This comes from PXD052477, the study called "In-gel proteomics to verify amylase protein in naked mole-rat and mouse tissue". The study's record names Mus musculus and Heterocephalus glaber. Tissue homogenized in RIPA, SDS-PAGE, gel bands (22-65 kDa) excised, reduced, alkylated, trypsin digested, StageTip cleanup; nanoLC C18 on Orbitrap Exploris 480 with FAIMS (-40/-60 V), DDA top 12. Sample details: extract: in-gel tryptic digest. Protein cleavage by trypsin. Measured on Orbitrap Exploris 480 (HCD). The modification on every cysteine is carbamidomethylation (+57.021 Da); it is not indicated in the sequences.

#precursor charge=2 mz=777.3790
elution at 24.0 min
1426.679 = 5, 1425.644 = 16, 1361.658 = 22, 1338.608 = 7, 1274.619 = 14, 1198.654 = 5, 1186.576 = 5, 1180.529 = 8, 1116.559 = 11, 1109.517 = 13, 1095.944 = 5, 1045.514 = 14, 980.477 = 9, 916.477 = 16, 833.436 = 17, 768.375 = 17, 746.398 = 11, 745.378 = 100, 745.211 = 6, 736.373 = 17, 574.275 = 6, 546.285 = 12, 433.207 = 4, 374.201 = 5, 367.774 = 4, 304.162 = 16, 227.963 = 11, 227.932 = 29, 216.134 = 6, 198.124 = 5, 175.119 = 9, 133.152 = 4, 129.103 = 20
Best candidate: KSGTAEM[+15.9949]SSILEER
Match probability: 99%
Alternatives: n/a
Modifications: oxidation on M7
Elemental formula: C62H108N18O26S
Theoretical neutral mass: 1552.7403 Da
Precursor mass error: +2.0 ppm
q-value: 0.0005
Precursor neutral mass: 1552.743 Da
Termini: one end was not made by the enzyme
Peak assignments: 745.378 is p-64^2+, 1361.658 is y13-64, 833.436 is y7, 768.375 is p-18^2+, 1425.644 is y13, 304.162 is y2, 1045.514 is y9-64, 1274.619 is y12-64, 1109.517 is y9, 546.285 is y4, 746.398 is y6, 175.119 is y1, 980.477 is y8, 1180.529 is y10, 1338.608 is y12, 216.134 is b2, 574.275 is b6, 198.124 is b2-18, 374.201 is b4, 433.207 is y3